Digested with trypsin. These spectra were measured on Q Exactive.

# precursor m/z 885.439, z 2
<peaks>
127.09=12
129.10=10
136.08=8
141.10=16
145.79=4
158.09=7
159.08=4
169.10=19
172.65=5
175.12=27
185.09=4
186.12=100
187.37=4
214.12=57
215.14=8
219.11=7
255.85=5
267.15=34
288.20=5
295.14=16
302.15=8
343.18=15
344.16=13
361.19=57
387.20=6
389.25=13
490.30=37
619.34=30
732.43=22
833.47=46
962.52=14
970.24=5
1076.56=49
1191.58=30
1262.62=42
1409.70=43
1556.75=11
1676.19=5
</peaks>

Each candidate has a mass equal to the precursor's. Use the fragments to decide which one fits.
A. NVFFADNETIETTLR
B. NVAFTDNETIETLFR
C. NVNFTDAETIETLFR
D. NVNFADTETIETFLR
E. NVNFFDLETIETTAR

Final answer: A, NVFFADNETIETTLR. b and y ion matches: 15 for A, 3 for B, 3 for C, 4 for D and 3 for E.

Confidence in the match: very high, 99%
Annotated peaks:
175.12 → y1
288.20 → y2
389.25 → y3
490.30 → y4
619.34 → y5
732.43 → y6
833.47 → y7
962.52 → y8
1076.56 → y9
1191.58 → y10
1262.62 → y11
1409.70 → y12
1556.75 → y13
214.12 → b2
361.19 → b3
158.09 → y1-17
343.18 → b3-18
344.16 → b3-17
186.12 → a2
215.14 → internal-TI
219.11 → internal-FA
267.15 → internal-FF-28
295.14 → internal-FF